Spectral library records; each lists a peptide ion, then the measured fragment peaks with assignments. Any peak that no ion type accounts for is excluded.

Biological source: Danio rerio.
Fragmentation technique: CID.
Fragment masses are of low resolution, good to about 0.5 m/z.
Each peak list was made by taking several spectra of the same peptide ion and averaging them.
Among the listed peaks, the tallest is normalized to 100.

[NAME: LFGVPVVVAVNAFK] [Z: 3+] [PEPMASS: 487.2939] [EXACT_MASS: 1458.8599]
mz | Abund | Annotation
--- | --- | ---
357.2 | 15 | b(7)^2
374.6 | 46 | y(7)^2
406.2 | 79 | b(8)^2
441.8 | 100 | b(9)^2
479.2 | 33 | y(4)
481.6 | 47 | precursor-H2O^3
522.8 | 16 | y(10)^2
578.2 | 74 | y(5)
583.8 | 15 | b(12)^2
600.2 | 35 | y(12)^2
613.4 | 33 | b(6)
649.4 | 36 | y(6)
712.4 | 37 | b(7)
713.4 | 14 | b(7) M+1
748.4 | 18 | y(7)
P(correct): 99%

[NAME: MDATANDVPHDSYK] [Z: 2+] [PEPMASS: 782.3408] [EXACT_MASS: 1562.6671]
mz | Abund | Annotation
--- | --- | ---
397.4 | 7 | y(3)
512.2 | 7 | y(4)
659.4 | 9 | y(12)^2
701.4 | 7 | b(7)-H2O
728.4 | 10 | y(6)-H2O
746.4 | 100 | y(6)
747.4 | 37 | y(6) M+1
773.4 | 18 | precursor-H2O^2
800.4 | 11 | b(8)-H2O
818.4 | 7 | b(8)
845.4 | 20 | y(7)
846.4 | 11 | y(7) M+1
960.6 | 6 | y(8)
1074.6 | 17 | y(9)
1075.6 | 7 | y(9) M+1
1145.6 | 9 | y(10)
1146.6 | 7 | y(10) M+1
1167.6 | 8 | b(11)
P(correct): 99%

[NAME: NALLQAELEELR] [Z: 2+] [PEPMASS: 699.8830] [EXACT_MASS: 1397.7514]
mz | Abund | Annotation
--- | --- | ---
288.0 | 28 | y(2)
299.0 | 63 | b(3)
412.2 | 38 | b(4)
417.2 | 65 | y(3)
546.4 | 66 | y(4)
594.4 | 20 | b(6)-NH3
607.4 | 21 | y(10)^2
611.4 | 23 | b(6)
659.4 | 48 | y(5)
660.4 | 20 | y(5) M+1
690.8 | 44 | precursor-H2O^2
740.4 | 21 | b(7)
788.4 | 56 | y(6)
789.4 | 28 | y(6) M+1
853.6 | 25 | b(8)
859.4 | 100 | y(7)
860.4 | 47 | y(7) M+1
970.4 | 22 | y(8)-NH3
982.6 | 35 | b(9)
983.4 | 21 | b(9) M+1
987.4 | 88 | y(8)
988.6 | 46 | y(8) M+1
1100.6 | 97 | y(9)
1101.6 | 56 | y(9) M+1
1111.6 | 22 | b(10)
1213.6 | 21 | y(10)
1224.6 | 28 | b(11)
P(correct): 99%